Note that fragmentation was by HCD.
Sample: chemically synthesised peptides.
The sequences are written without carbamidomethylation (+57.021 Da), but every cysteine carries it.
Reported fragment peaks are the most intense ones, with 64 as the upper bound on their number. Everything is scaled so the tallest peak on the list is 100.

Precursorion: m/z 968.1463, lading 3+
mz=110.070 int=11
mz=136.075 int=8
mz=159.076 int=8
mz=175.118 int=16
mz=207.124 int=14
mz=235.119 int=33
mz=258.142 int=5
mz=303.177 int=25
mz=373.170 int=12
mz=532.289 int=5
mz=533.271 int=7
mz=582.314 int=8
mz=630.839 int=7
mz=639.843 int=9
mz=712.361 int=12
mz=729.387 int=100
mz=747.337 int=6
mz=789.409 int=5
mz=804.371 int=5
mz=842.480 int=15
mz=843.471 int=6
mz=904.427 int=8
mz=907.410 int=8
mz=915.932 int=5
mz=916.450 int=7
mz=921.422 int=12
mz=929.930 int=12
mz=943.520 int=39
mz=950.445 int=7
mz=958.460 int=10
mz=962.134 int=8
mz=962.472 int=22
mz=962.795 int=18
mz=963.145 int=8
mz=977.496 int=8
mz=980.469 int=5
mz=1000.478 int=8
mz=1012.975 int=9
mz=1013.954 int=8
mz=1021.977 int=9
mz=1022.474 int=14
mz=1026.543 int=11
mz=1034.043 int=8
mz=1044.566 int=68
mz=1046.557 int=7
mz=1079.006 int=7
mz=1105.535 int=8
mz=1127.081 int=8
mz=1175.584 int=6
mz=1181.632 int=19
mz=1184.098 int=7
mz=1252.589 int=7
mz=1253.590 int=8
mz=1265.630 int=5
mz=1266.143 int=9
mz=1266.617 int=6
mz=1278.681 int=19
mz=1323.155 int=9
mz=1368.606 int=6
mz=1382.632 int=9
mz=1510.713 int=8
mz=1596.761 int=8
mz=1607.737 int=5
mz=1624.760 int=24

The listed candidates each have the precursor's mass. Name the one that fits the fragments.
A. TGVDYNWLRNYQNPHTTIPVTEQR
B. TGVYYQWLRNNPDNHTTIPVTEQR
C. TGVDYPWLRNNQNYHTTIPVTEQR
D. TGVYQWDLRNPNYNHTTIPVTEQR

A. Matched fragment ions of the b and y series: 25 for A, 15 for B, 16 for C and 15 for D.

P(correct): 99%
Fragment ions: y1 (175.118), y2 (303.177), y4 (533.271), y6 (729.387), y7 (842.480), y8 (943.520), y9 (1044.566), y10 (1181.632), y11 (1278.681), y11++ (639.843), y16++ (977.496), y17++ (1034.043), y18++ (1127.081), y19++ (1184.098), y20++ (1265.630), y21++ (1323.155), b2 (159.076), b3 (258.142), b4 (373.170), b9 (1105.535), b11 (1382.632), b12 (1510.713), b13 (1624.760), b15++ (929.930), b16++ (980.469), y6-NH3 (712.361), y9-H2O (1026.543), y10-H2O++ (582.314), y11-H2O++ (630.839), y19-NH3++ (1175.584), b12-NH3++ (747.337), b13-NH3 (1607.737), b13-NH3++ (804.371), b15-NH3++ (921.422), b17-H2O++ (1021.977), b17-NH3++ (1022.474), b18-NH3++ (1079.006), a13 (1596.761), precursor-H2O+++ (962.134), precursor-NH3+++ (962.472), PH-CO internal (207.124), PH internal (235.119), imm. H (110.070), imm. Y (136.075)